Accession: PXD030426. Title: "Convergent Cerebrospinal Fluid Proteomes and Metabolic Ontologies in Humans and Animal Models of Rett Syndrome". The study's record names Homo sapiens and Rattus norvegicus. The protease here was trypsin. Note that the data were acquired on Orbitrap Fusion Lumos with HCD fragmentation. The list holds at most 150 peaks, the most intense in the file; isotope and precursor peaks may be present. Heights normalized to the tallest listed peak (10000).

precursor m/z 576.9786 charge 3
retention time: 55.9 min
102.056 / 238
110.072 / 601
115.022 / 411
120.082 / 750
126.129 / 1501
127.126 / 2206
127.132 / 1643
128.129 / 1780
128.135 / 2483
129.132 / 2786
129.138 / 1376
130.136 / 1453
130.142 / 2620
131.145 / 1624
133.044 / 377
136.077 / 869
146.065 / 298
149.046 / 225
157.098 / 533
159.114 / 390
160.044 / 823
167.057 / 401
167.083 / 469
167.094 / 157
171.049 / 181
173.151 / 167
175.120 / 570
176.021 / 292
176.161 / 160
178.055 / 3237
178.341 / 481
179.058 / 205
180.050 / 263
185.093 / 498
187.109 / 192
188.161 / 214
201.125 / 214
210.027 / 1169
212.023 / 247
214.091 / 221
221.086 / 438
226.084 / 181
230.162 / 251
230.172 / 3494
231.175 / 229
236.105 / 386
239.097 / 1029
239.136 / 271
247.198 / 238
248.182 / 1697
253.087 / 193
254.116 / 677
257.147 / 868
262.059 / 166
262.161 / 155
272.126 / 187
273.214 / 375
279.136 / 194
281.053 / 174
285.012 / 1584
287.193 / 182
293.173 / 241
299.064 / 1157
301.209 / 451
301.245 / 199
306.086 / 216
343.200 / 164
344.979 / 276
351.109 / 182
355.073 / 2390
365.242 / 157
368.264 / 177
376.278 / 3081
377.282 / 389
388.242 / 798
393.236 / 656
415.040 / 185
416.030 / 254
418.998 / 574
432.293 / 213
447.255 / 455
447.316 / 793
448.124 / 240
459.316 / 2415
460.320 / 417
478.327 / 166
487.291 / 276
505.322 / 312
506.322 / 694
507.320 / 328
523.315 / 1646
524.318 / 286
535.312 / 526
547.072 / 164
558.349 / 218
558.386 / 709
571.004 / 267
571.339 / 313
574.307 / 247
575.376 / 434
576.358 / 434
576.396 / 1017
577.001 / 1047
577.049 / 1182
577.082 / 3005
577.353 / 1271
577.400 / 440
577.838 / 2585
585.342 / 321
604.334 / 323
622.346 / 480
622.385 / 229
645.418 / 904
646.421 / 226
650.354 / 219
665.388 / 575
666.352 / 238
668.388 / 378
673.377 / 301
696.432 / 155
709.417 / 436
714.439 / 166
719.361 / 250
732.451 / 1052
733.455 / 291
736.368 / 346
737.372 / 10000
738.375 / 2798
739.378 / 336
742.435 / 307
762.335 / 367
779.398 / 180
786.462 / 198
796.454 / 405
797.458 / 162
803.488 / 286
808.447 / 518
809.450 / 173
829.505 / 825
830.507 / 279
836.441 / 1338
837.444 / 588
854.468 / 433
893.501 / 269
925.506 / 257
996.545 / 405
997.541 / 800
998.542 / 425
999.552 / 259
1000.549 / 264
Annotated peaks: y(1) 376.278, y(2) 523.315, y(2)(2+) 262.161, y(3) 622.385, y(4) 709.417, y(5) 796.454, y(6) 893.501, y(6)(2+) 447.255, b(1) 287.193, b(2) 388.242, b(3) 535.312, b(4) 622.346, b(5) 737.372, b(6) 836.441, y(2)-CH4SO 459.316, y(2)-CH4SO(2+) 230.162, y(3)-CH4SO 558.386, y(4)-CH4SO 645.418, y(5)-CH4SO 732.451, y(6)-CH4SO 829.505, b(4)-H2O 604.334, b(5)-H2O 719.361, a(6) 808.447, int. PSS-H2O 254.116, int. PSS 272.126, imm F 120.082, whole tag 230.172, reporter 126.129, reporter 127.126, reporter 127.132, reporter 128.129, reporter 128.135, reporter 129.132, reporter 129.138, reporter 130.136, reporter 130.142, reporter 131.145, whole tag 13C 231.175, y(1) 13C 377.282, y(2)-CH4SO 13C 460.320, y(2) 13C 524.318, y(4)-CH4SO 13C 646.421, y(5)-CH4SO 13C 733.455, b(5) 13C 738.375, b(5) 13C2 739.378, y(5) 13C 797.458, a(6) 13C 809.450, y(6)-CH4SO 13C 830.507, b(6) 13C 837.444
First choice: [TMT6plex]-GTFSDVPSSVM[Oxidation]K[TMT6plex] (99%)
Mods: a TMT 6/10/11-plex tag on the N-terminus, oxidation on M11 and a TMT 6/10/11-plex tag on K12 | Formula: C70[13C]8H127N15[15N]2O24S | Monoisotopic mass: 1727.9170 Da | Precursor mass error: -1.7 ppm | Matched intensity: 53% | Bonds covered: 11 of 11 | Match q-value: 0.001 | Neutral mass: 1727.914 Da | Order not shown by the fragments: none